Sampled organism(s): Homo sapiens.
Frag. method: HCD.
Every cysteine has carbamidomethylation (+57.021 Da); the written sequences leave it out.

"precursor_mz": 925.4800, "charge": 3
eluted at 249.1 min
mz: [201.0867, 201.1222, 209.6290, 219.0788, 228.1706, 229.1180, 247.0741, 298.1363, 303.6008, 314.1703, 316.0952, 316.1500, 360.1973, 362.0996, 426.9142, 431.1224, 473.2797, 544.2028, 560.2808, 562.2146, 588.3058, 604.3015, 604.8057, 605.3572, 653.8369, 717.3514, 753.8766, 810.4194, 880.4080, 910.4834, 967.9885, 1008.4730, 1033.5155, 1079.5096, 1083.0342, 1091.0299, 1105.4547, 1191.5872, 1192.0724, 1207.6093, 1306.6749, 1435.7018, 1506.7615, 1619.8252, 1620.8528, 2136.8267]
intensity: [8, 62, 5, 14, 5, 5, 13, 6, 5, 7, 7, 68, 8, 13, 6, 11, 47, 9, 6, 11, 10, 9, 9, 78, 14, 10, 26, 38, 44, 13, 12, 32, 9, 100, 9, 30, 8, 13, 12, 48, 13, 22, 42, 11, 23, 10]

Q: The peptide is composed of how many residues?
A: A total of 24 residues.

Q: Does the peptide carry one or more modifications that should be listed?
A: Modifications to report: none.

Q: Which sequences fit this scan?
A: NNRNLDLDSIIAEVKAQYEDIANR (0.90)

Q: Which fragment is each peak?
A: 201.09 int. AE, 201.12 int. SI, 228.17 int. VK, 229.12 int. LD, 298.14 int. LDS-H2O, 314.17 int. IAE, 316.15 int. LDS, 360.20 y3, 473.28 y4, 588.31 y5, 604.30 y10++, 604.81 y10++ 13C, 653.84 y11++, 717.35 y6, 753.88 y13++, 810.42 y14++, 880.41 y7, 910.48 y16++, 967.99 y17++, 1008.47 y8, 1079.51 y9, 1207.61 y10, 1306.67 y11, 1435.70 y12, 1506.76 y13, 1619.83 y14

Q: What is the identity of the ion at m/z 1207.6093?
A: The peak at m/z 1207.6093 is y10: the last 10 residues (KAQYEDIANR), charge 1+.

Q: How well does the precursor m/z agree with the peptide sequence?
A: Error +6.7 ppm vs. calculated m/z 925.4738.

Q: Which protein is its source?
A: Keratin, type II cytoskeletal 75 (KRT75, O95678), residues 310 to 333.